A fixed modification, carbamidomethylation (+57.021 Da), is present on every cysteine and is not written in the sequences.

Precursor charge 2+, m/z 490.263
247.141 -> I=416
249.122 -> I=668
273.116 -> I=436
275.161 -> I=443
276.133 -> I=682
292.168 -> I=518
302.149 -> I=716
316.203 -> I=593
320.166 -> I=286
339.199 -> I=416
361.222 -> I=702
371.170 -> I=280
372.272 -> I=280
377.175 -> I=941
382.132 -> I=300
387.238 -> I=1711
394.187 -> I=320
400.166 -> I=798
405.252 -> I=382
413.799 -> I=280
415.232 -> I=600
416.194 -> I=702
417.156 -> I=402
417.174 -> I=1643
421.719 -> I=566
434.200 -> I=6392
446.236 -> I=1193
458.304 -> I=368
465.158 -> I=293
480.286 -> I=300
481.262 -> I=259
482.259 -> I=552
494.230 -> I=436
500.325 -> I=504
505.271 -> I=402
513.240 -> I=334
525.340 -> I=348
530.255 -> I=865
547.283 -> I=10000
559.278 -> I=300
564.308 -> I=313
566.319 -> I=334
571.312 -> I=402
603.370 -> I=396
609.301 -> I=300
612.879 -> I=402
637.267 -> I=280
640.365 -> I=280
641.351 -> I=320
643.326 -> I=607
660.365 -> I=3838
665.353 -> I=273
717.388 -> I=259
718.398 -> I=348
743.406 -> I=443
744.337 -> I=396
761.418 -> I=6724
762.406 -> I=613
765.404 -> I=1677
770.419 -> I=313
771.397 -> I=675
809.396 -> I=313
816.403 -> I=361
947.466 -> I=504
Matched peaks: 377.175 = y3 | 434.200 = y4 | 547.283 = y5 | 660.365 = y6 | 761.418 = y7 | 320.166 = b3 | 273.116 = y2-NH3 | 416.194 = y4-H2O | 417.174 = y4-NH3 | 530.255 = y5-NH3 | 743.406 = y7-H2O | 446.236 = y8-NH3++ | 302.149 = b3-H2O | 415.232 = b4-H2O | 292.168 = a3 | 481.262 = precursor-H2O++ | 249.122 = int FT
Rank 1: AFTLIGSDR (99%)
Chemical formula: C43H70N12O14
Theoretical neutral mass: 978.5134 Da
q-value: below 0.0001
Taxon: Caulobacter vibrioides
Observed mass: 978.511 Da
Order not shown by the fragments: A1-F2, S7-R9

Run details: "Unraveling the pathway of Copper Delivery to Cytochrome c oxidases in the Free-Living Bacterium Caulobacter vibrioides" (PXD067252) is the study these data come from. Biological source: Caulobacter vibrioides NA1000. Washed cell pellets lysed by pressure disruption with 0.01% SDS; FASP with DTT/iodoacetamide and overnight trypsin digestion; nanoElute C18 25 cm nano-LC coupled to timsTOF Pro, DDA-PASEF, Mascot search. The peptides come from proteins digested with trypsin. Measurements were performed with timsTOF Pro as the instrument.